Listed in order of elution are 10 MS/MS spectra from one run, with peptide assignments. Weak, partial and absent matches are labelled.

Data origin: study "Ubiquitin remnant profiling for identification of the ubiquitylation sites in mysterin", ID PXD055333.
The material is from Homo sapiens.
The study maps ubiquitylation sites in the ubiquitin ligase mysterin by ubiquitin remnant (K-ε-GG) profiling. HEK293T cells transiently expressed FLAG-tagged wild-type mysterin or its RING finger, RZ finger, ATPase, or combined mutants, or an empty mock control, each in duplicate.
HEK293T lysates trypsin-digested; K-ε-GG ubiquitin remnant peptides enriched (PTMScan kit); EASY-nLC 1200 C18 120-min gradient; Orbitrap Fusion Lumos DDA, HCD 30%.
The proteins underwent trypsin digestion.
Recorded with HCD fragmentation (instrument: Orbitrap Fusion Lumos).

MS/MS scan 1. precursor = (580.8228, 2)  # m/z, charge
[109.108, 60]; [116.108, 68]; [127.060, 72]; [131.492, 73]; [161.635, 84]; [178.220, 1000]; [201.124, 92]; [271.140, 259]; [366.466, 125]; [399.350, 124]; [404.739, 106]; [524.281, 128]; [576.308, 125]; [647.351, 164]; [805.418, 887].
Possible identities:
1) LK(gg)SAASLNSR: 90%
Elemental formula: C47H85N17O17
Peaks accounted for: 576.308 (y5), 647.351 (y6), 805.418 (y8), 524.281 (y9^2)

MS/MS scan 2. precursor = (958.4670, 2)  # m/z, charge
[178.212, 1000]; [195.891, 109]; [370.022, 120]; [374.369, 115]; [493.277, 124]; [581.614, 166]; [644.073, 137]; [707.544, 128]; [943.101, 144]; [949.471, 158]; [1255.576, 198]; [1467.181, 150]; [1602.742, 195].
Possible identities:
1) AK(gg)YLATSQPRPDSSGSH: 60%
Peaks accounted for: 1255.576 (y12), 1602.742 (y15), 949.471 (precursor-18^2)

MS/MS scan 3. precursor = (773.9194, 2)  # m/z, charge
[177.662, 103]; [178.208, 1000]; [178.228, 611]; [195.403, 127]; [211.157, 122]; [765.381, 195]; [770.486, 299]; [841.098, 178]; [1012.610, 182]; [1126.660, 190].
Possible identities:
1) YEQNK(gg)ANALLIR: 90%
Elemental formula: C67H111N21O21
Peaks accounted for: 770.486 (y7), 1012.610 (y8), 1126.660 (y9)

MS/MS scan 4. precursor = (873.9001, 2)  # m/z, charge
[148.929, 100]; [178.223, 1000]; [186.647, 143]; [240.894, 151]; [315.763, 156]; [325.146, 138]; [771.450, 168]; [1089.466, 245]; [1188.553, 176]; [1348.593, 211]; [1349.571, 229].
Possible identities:
1) DAVLC(cam)VEC(cam)GYK(gg)YR: 90%
Elemental formula: C74H115N21O24S2
Peaks accounted for: 1089.466 (y7), 1188.553 (y8), 1348.593 (y9)

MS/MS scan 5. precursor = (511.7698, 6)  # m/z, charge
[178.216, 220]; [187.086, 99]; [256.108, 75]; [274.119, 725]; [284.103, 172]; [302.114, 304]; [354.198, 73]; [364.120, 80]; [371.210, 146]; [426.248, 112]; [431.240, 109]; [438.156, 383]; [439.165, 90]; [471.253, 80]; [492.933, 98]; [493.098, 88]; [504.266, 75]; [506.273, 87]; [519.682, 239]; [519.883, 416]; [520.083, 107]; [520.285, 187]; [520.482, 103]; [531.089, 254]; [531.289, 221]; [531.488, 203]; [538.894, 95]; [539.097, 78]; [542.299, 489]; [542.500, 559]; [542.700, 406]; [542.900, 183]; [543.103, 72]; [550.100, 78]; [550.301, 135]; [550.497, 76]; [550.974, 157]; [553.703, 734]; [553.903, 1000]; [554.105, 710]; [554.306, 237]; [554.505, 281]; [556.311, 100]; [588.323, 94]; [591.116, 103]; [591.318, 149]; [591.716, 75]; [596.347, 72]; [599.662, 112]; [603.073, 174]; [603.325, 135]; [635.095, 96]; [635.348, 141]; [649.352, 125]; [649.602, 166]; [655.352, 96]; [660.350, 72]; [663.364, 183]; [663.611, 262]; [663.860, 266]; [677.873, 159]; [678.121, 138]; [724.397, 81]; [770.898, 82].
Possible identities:
1) DWIK(gg)DRVEQIKEYHHLHQAVHAAK: 55%
2) DWIKDRVEQIK(gg)EYHHLHQAVHAAK: 35%
Peaks accounted for (top candidate): 426.248 (y4), 596.347 (y6), 431.240 (y8^2), 556.311 (y10^2), 371.210 (y10^3), 471.253 (y12^3), 770.898 (y13^2), 302.114 (b2), 354.198 (y7-17^2), 284.103 (b2-18), 274.119 (a2)

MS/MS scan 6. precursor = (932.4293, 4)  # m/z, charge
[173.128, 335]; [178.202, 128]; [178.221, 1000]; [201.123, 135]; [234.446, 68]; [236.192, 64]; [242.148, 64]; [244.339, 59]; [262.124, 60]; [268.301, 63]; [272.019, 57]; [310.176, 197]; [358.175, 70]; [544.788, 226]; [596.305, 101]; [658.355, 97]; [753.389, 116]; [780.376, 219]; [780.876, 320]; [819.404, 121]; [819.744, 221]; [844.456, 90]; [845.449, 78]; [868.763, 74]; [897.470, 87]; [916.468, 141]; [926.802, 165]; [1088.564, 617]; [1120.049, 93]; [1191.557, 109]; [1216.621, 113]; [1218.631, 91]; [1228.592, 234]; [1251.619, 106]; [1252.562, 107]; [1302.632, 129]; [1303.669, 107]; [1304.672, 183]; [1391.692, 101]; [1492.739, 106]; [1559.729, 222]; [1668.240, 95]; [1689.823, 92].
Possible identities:
1) SIDDTSNFDEFPESDILK(gg)PTVATSNHPETDYK: 60%
Peaks accounted for: 310.176 (y2), 1559.729 (y14), 780.376 (y14^2), 1228.592 (y21^2), 819.404 (y21^3), 201.123 (b2), 173.128 (a2), 780.876 (y14^2 13C), 819.744 (y21^3 13C)

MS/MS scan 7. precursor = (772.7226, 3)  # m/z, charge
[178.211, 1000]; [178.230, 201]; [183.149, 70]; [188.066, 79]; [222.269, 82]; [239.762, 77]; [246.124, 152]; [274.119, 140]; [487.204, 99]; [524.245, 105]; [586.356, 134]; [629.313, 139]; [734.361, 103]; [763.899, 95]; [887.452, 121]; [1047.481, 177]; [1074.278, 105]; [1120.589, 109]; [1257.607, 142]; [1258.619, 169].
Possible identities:
1) SWLSK(gg)TLEPIC(cam)DADPSALAK: 90%
Elemental formula: C101H162N26O34S
Peaks accounted for: 586.356 (y6), 887.452 (y9), 1047.481 (y10), 524.245 (y10^2), 1257.607 (y12), 629.313 (y12^2), 274.119 (b2), 246.124 (a2), 1258.619 (y12 13C)

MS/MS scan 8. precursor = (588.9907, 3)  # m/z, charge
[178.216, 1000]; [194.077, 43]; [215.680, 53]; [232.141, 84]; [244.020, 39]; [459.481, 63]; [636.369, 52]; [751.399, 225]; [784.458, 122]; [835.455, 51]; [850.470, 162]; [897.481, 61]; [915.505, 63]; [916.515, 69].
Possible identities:
1) VK(gg)LLDTMVDTFLQK: 90%
Elemental formula: C79H133N19O24S
Peaks accounted for: 636.369 (y5), 751.399 (y6), 850.470 (y7), 784.458 (b6), 915.505 (b7), 897.481 (b7-18), 916.515 (b7 13C)

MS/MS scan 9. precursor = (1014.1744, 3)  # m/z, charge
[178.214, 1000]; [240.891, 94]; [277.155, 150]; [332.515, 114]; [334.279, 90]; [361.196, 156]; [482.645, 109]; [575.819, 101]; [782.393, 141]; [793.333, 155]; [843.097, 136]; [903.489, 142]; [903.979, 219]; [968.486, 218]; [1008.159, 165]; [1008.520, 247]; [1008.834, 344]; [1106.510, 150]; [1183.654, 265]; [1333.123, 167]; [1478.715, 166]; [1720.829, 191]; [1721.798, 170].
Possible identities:
1) RLVEIQFPAEHGWK(gg)ESLLGDMEWR: 90%
Elemental formula: C137H206N38O39S
Peaks accounted for: 361.196 (y2), 793.333 (y6), 1106.510 (y9), 1720.829 (y13), 1183.654 (b10), 782.393 (b13^2), 903.489 (b14^2), 1008.159 (precursor-18^3)

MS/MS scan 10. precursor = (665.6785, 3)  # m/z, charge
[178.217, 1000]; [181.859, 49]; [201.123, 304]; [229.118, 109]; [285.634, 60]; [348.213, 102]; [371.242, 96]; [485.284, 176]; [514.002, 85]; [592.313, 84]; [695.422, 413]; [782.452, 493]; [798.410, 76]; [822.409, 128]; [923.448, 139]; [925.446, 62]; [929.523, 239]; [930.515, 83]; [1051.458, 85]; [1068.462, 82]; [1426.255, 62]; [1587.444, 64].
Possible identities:
1) DLLNNFIK(gg)TTESNIMK: 90%
Elemental formula: C86H143N23O29S
Peaks accounted for: 592.313 (y5), 822.409 (y7), 923.448 (y8), 229.118 (b2), 201.123 (a2)
Likely interfering peptide: ATENDIYNFFSPLNPVR [z=3] - 371.242 (y3), 485.284 (y4), 695.422 (y6), 782.452 (y7), 929.523 (y8), 1068.462 (b9)